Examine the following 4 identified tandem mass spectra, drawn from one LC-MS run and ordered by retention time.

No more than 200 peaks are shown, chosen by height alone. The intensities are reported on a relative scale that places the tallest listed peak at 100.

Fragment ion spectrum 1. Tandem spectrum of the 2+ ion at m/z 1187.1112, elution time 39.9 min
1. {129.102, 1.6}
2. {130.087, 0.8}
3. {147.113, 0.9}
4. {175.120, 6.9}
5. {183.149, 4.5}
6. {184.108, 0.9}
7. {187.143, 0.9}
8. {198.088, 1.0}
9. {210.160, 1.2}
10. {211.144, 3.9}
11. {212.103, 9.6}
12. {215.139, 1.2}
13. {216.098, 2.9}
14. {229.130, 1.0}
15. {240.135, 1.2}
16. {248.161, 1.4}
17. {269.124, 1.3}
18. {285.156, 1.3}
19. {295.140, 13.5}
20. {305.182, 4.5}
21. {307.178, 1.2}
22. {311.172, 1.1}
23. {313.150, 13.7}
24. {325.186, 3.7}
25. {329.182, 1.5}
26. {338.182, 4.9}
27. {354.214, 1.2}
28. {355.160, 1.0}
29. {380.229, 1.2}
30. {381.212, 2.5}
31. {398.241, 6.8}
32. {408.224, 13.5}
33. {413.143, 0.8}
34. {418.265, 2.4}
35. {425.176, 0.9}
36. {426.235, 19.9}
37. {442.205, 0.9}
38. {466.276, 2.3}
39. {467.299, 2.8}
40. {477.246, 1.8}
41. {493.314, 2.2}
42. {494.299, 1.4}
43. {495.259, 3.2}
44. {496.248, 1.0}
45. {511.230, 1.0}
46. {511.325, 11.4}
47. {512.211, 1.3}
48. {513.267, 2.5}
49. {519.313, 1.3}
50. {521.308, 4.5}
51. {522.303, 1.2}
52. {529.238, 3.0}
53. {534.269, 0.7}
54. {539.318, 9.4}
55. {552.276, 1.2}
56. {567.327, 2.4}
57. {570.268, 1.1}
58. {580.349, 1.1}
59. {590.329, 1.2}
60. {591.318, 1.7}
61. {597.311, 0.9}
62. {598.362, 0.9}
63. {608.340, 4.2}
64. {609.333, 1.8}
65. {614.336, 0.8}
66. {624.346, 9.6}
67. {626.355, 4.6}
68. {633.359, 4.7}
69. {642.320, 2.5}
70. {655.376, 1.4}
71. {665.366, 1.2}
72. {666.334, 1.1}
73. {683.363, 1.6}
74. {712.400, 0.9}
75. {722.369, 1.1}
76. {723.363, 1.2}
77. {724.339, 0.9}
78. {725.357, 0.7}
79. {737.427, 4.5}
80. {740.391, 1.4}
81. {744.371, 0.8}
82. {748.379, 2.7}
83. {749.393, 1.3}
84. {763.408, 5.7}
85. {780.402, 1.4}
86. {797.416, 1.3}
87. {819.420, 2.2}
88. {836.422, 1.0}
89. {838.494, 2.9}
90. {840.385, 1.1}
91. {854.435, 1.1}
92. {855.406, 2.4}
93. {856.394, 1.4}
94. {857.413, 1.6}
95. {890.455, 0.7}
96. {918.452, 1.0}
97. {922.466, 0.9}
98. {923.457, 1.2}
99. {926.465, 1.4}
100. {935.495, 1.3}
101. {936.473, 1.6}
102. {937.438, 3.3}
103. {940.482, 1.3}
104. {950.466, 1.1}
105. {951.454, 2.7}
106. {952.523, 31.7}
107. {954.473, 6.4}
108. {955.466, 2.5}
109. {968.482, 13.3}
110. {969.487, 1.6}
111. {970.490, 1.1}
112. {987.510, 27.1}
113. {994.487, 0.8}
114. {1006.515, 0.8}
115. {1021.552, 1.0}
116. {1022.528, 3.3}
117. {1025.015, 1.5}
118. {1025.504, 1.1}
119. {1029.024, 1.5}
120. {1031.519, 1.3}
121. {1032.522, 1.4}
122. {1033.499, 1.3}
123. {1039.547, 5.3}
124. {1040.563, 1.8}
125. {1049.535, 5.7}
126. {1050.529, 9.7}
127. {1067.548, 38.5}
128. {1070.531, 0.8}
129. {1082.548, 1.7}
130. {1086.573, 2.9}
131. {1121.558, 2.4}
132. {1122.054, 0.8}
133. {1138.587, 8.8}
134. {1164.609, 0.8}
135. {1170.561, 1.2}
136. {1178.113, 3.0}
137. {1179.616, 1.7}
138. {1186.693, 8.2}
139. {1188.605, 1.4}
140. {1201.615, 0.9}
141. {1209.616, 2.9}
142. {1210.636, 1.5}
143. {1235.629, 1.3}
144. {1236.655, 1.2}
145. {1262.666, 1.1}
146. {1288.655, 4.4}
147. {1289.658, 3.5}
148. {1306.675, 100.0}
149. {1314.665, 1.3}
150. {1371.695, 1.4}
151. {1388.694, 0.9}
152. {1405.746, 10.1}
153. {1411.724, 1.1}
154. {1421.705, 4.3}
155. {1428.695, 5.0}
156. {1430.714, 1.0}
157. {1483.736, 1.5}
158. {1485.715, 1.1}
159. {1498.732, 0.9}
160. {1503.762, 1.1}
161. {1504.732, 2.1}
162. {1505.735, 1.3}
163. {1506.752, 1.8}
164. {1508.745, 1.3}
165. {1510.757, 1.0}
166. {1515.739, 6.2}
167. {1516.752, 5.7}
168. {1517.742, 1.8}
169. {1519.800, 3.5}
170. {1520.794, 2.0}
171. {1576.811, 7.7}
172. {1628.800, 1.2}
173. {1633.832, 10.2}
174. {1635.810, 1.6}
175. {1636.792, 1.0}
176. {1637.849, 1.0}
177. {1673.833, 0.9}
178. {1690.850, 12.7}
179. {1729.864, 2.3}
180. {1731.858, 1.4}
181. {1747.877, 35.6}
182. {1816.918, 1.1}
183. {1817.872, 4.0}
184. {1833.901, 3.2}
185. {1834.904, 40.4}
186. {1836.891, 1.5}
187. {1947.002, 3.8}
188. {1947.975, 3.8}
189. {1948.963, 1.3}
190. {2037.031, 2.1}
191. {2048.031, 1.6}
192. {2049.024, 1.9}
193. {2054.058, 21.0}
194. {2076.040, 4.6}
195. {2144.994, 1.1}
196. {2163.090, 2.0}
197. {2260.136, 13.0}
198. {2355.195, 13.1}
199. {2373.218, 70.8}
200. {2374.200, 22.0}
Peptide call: LPNTLSGGGGNVPAADNTLGTKYR
Assignment confidence: near certain
Calculated mass: 2372.2084 Da; Backbone bonds with an ion: 22 of 23
Assignments:
175.120 → y1
183.149 → a2
184.108 → int(PN-28)
187.143 → int(TL-28)
198.088 → int(NT-18)
211.144 → b2
212.103 → int(PN)
215.139 → int(TL)
216.098 → int(NT)
240.135 → int(PAA)
295.140 → int(PNT-18)
307.178 → b3-18
311.172 → int(NVP)
313.150 → int(PNT)
325.186 → b3
329.182 → int(NTL)
338.182 → y2
355.160 → int(PAAD)
398.241 → a4
408.224 → b4-18
426.235 → b4
466.276 → y3
511.325 → a5
513.267 → int(PNTLS)
521.308 → b5-18
539.318 → b5
567.327 → y4
608.340 → b6-18
624.346 → y5
626.355 → b6
665.366 → b7-18
712.400 → a8
723.363 → b8-17
737.427 → y6
740.391 → b8
797.416 → b9
836.422 → b10-18
854.435 → b10
935.495 → y8-17
940.482 → a11
950.466 → b11-18
951.454 → b11-17
952.523 → y8
968.482 → b11
969.487 → b11 13C
970.490 → b11 13C2
1025.015 → y21(2+)
1039.547 → a12
1049.535 → b12-18
1050.529 → b12-17
1067.548 → b12
1121.558 → y10-17
1138.587 → y10
1164.609 → b13
1178.113 → p-18(2+)
1209.616 → y11
1235.629 → b14
1288.655 → b15-18
1289.658 → b15-18 13C
1306.675 → b15
1405.746 → y13
1421.705 → b16
1519.800 → y14
1520.794 → y14 13C
1576.811 → y15
1633.832 → y16
1636.792 → b18
1673.833 → y17-17
1690.850 → y17
1729.864 → y18-18
1731.858 → b19-18
1747.877 → y18
1817.872 → y19-17
1834.904 → y19
1947.975 → y20
1948.963 → y20 13C
2163.090 → y22
2260.136 → y23
2373.218 → p

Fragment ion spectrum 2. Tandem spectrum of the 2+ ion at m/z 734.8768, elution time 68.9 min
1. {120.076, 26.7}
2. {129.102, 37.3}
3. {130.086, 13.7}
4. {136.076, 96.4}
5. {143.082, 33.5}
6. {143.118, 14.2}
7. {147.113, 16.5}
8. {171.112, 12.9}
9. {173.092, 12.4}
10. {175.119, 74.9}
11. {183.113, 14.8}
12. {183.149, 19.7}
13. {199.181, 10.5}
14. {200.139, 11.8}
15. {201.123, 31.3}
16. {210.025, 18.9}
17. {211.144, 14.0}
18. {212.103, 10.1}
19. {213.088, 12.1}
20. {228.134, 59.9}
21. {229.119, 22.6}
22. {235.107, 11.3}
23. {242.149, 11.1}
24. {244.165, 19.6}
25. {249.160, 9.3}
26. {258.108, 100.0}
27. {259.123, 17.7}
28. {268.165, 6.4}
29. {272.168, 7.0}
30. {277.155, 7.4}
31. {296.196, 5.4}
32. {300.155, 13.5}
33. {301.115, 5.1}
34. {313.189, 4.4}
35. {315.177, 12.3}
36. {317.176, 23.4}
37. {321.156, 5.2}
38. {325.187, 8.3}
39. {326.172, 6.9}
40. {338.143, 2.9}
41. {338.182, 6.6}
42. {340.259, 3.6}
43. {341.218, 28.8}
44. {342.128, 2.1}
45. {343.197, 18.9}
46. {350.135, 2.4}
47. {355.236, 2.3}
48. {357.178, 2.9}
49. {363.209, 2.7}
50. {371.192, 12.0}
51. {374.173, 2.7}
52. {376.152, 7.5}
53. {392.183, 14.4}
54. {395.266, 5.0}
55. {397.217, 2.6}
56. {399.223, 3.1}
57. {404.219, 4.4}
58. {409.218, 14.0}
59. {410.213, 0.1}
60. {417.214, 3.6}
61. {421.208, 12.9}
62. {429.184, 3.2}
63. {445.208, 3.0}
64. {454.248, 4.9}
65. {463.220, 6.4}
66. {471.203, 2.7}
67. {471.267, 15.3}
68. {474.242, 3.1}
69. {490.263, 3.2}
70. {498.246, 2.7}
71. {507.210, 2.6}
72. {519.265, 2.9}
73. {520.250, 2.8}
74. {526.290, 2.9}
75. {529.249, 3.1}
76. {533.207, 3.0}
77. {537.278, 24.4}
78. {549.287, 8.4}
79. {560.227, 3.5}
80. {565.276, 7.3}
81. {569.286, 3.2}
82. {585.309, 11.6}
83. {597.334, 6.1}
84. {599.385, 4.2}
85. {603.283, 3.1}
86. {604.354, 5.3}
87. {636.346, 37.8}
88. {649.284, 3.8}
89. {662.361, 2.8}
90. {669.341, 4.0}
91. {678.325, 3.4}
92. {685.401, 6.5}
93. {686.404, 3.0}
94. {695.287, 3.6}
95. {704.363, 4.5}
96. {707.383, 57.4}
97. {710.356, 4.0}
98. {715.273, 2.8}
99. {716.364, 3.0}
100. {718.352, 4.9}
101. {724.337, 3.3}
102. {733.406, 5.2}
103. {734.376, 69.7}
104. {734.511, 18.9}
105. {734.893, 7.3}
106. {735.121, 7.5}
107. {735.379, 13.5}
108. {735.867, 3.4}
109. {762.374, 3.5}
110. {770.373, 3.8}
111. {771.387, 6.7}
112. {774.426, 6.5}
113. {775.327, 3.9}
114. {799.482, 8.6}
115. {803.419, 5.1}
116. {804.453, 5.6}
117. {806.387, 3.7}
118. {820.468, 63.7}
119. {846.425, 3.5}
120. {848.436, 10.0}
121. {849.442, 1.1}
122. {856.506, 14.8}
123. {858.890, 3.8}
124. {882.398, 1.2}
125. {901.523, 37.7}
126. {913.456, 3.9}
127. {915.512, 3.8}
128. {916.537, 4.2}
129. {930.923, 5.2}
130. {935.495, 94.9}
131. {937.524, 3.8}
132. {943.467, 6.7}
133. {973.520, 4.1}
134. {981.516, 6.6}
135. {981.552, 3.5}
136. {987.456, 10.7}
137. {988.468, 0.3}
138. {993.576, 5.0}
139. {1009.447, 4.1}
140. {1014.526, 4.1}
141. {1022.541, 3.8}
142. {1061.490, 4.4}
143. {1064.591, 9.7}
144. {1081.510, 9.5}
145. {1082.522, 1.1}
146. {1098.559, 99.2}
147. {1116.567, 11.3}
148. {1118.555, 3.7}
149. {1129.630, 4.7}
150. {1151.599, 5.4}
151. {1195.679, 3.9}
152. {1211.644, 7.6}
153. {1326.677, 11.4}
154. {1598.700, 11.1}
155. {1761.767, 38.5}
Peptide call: AADLYDLAVQAYR
Assignment confidence: near certain
Calculated mass: 1467.7358 Da; Backbone bonds with an ion: 11 of 12
Assignments:
136.076 → Imm-Y
143.082 → b2
143.118 → int(AV-28)
171.112 → int(AV)
175.119 → y1
200.139 → int(VQ-28)
201.123 → int(DL-28)
228.134 → int(VQ)
229.119 → int(DL)
235.107 → int(AY)
249.160 → int(LY-28)
258.108 → b3
277.155 → int(LY)
300.155 → int(ADL)
321.156 → y2-17
338.182 → y2
343.197 → a4
371.192 → b4
392.183 → int(DLY)
399.223 → int(DLAV)
409.218 → y3
463.220 → int(ADLY)
507.210 → int(DLYD)
519.265 → y4-18
520.250 → y4-17
537.278 → y4
636.346 → y5
649.284 → b6
707.383 → y6
734.376 → a7
762.374 → b7
820.468 → y7
935.495 → y8
1098.559 → y9
1211.644 → y10
1326.677 → y11

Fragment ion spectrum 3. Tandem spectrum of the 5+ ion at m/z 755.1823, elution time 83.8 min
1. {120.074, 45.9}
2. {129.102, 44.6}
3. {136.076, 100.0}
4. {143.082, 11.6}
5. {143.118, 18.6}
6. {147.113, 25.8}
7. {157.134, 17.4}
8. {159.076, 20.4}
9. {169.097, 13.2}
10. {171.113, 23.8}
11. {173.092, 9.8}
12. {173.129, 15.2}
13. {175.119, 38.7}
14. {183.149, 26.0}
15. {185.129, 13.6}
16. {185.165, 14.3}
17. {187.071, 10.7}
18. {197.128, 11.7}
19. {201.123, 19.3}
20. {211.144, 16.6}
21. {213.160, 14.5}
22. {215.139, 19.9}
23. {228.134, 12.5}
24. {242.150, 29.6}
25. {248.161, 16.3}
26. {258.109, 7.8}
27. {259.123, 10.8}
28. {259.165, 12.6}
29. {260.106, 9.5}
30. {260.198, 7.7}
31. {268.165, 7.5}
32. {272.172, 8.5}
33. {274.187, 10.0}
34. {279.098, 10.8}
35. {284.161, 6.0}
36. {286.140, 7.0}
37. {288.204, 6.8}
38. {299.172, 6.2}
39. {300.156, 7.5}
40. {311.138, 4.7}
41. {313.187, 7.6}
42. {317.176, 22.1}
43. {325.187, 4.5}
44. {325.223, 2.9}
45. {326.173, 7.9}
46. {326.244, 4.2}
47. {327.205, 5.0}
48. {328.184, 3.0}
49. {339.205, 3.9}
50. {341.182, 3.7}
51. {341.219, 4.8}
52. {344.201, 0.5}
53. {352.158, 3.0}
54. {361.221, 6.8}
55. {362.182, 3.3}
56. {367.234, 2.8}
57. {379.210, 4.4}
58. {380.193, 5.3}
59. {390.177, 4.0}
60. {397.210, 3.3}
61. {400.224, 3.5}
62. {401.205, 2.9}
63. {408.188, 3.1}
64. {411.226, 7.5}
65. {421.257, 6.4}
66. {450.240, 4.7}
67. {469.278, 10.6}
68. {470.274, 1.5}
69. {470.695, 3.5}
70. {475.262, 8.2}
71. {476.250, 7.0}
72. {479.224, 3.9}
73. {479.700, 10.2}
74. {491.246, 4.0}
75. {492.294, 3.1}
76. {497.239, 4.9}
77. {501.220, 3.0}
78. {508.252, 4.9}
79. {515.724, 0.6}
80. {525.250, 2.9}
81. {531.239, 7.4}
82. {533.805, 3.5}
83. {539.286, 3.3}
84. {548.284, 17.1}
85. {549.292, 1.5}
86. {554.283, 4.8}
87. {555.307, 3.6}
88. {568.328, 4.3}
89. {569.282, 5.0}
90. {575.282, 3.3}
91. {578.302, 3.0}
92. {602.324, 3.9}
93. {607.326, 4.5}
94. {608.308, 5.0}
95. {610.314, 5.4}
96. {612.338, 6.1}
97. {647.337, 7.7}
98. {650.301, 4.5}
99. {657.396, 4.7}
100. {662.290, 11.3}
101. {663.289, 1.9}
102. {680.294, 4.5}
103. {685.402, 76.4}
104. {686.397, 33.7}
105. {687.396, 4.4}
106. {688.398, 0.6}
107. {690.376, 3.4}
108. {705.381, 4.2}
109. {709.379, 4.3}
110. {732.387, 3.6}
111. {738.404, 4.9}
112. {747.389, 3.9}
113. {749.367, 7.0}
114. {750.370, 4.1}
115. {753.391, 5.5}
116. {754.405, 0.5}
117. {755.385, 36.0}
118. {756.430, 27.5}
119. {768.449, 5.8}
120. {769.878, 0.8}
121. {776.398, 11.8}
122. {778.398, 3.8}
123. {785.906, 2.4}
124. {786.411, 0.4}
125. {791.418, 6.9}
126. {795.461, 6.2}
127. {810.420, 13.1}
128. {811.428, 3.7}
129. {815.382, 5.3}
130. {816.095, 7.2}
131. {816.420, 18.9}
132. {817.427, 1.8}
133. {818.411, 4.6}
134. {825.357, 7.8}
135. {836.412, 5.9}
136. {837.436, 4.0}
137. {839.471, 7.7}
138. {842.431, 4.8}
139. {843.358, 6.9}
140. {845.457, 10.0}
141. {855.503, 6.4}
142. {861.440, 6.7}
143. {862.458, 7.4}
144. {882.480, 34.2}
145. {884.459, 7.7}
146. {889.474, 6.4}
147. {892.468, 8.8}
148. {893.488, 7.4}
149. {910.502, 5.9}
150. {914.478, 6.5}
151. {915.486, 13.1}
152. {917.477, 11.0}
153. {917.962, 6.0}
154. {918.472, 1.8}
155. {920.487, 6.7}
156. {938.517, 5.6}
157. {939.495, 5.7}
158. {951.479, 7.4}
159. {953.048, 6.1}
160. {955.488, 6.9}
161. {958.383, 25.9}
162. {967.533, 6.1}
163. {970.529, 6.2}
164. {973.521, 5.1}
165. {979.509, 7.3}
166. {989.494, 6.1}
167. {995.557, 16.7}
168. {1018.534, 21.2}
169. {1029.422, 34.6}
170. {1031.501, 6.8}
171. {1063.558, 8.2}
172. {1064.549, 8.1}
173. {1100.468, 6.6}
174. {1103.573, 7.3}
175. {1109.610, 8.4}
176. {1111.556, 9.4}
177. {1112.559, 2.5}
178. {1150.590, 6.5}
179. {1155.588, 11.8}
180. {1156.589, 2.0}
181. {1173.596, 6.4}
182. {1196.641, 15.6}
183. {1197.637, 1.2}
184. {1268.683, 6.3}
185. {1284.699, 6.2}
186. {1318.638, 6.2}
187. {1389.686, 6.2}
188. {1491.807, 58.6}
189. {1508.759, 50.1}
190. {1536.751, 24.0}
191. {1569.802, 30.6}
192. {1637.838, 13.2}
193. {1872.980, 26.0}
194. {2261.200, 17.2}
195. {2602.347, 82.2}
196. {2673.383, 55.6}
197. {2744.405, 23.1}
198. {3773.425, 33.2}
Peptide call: EIHQNGYDAAAGVIRLNDAQVFAYHELIDHYTK
Assignment confidence: very likely
Calculated mass: 3770.8441 Da; Backbone bonds with an ion: 21 of 32
Assignments:
129.102 → y1-18
136.076 → Imm-Y
147.113 → y1
215.139 → a2
228.134 → int(AGV)
248.161 → y2
258.109 → int(DAA)
299.172 → int(AQV)
341.219 → int(AGVI)
362.182 → b3-18
379.210 → int(IHQ)
380.193 → b3
411.226 → y3
470.695 → b8-17(2+)
508.252 → b4
548.284 → y4
549.292 → y4 13C
569.282 → y9-18(2+)
578.302 → y9(2+)
608.308 → b17(3+)
662.290 → b6-17
663.289 → b6-17 13C
776.398 → y6
778.398 → y19(3+)
816.095 → y20(3+)
818.411 → y13(2+)
825.357 → b7-17
889.474 → y7
915.486 → y24(3+)
917.962 → y15(2+)
918.472 → y15(2+) 13C
1018.534 → y8
1155.588 → y9
1156.589 → y9 13C
1318.638 → y10
1389.686 → y11
1536.751 → y12
2602.347 → y22
2673.383 → y23
2744.405 → y24

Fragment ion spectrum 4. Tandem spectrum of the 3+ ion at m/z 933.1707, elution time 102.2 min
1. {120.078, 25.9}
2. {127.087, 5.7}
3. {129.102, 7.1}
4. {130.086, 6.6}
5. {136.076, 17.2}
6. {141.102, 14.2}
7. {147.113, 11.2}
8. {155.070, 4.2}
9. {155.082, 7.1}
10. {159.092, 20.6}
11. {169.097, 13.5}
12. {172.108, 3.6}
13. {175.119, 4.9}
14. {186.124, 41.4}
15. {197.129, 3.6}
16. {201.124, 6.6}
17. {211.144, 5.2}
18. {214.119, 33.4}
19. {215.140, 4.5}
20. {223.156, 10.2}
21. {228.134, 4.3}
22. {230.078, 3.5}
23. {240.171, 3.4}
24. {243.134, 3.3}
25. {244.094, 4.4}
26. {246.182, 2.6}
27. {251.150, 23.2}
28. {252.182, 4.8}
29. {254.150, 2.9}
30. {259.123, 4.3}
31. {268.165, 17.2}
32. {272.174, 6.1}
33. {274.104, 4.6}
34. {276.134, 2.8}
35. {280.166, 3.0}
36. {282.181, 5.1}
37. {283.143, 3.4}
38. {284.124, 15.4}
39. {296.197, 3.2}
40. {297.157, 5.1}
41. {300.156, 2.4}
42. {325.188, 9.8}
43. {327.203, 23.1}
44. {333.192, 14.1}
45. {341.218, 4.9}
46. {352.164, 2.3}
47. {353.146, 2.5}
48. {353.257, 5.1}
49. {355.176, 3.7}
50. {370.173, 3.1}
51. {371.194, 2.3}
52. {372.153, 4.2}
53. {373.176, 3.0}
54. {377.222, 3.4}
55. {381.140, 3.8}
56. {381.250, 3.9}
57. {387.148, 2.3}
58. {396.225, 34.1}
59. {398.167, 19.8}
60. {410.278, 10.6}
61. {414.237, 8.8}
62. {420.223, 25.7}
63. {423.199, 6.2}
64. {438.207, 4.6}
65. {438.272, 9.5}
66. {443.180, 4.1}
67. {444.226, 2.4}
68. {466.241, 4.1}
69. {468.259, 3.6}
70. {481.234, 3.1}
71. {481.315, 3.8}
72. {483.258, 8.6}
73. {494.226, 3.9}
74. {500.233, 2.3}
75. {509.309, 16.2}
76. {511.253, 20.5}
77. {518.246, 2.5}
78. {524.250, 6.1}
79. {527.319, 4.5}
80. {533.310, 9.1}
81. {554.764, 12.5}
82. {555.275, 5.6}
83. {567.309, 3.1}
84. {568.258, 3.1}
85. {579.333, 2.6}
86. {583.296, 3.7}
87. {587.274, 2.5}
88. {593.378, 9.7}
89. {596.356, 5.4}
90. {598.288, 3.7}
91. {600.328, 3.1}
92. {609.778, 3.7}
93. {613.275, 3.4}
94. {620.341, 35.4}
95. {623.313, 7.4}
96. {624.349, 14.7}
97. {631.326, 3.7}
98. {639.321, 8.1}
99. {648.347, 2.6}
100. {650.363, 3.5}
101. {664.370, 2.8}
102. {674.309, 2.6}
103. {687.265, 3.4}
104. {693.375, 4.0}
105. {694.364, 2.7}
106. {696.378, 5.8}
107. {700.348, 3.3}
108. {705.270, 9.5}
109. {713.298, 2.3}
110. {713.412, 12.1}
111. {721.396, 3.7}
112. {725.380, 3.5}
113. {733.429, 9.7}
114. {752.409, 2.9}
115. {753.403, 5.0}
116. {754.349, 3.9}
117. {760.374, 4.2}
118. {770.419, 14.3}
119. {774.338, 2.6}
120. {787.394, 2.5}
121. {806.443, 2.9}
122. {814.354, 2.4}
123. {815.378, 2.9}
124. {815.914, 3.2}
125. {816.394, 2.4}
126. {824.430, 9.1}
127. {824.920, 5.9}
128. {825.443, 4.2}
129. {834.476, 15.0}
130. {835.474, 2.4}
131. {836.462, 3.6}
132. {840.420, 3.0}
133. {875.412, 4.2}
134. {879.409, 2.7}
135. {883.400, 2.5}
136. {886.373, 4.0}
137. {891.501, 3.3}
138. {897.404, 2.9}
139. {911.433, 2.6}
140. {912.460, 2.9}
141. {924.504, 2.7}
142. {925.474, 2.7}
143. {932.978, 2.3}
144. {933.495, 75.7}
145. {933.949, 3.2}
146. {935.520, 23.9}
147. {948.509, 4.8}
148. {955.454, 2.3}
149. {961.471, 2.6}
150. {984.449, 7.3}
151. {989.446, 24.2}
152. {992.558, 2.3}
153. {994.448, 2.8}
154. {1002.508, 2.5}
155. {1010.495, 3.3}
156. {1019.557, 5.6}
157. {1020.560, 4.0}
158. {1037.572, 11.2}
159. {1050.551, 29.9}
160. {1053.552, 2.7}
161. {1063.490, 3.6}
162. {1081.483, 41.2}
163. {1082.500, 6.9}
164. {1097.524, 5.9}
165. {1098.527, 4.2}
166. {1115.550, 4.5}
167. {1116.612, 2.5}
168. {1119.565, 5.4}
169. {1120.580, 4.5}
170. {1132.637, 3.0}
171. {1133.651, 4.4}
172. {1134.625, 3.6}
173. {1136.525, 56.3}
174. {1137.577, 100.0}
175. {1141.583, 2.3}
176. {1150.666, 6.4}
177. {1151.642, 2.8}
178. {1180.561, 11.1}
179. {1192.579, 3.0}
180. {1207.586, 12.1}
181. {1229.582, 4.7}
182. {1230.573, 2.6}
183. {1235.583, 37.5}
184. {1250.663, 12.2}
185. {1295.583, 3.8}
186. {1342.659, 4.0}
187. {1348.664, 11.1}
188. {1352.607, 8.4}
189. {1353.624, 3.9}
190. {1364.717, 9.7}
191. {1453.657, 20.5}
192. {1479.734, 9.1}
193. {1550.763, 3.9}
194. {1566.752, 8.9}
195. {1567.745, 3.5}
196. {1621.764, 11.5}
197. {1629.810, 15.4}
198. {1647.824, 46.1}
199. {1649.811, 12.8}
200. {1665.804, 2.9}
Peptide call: NVLSLWGPGLLPADNLSDTTISLSWK
Assignment confidence: near certain
Calculated mass: 2796.4698 Da; Backbone bonds with an ion: 22 of 25
Assignments:
127.087 → int(GP-28)
129.102 → y1-18
130.086 → y1-17
141.102 → int(PA-28)
147.113 → y1
155.082 → int(GP)
159.092 → Imm-W
169.097 → int(PA)
186.124 → a2
197.129 → int(TI-18)
201.124 → int(LS)
211.144 → int(LP)
214.119 → b2
215.140 → int(TI)
228.134 → int(NL)
230.078 → int(DN)
268.165 → int(PGL)
282.181 → int(LPA)
284.124 → int(PAD)
325.188 → int(GPGL)
327.203 → b3
333.192 → y2
381.250 → int(PGLL)
396.225 → b4-18
398.167 → int(PADN)
414.237 → b4
420.223 → y3
444.226 → int(SLWG)
468.259 → y8(2+)
509.309 → b5-18
511.253 → int(PADNL)
527.319 → b5
533.310 → y4
598.288 → int(PADNLS)
620.341 → y5
696.378 → b6-17
733.429 → y6
752.409 → b7-18
753.403 → b7-17
770.419 → b7
824.430 → y23(3+)
834.476 → y7
835.474 → y7 13C
924.504 → b9
935.520 → y8
1019.557 → b10-18
1020.560 → b10-18 13C
1037.572 → b10
1050.551 → y9
1119.565 → y10-18
1132.637 → b11-18
1133.651 → b11-17
1137.577 → y10
1150.666 → b11
1250.663 → y11
1364.717 → y12
1479.734 → y13
1550.763 → y14
1629.810 → y15-18
1647.824 → y15

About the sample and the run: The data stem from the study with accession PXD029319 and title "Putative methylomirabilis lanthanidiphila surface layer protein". The sample comes from Candidatus Methylomirabilis lanthanidiphila. The study asks what gives Methylomirabilis lanthanidiphila its polygonal cell shape and identifies its surface layer (S-layer) protein. S-layer patches were enriched from an anaerobic methane-oxidizing bioreactor enrichment culture by SDS boiling and ultracentrifugation, then digested in solution and analysed by shotgun proteomics, including a check for glycosylation. Protease for the digest: trypsin. Instrument of acquisition: Q Exactive.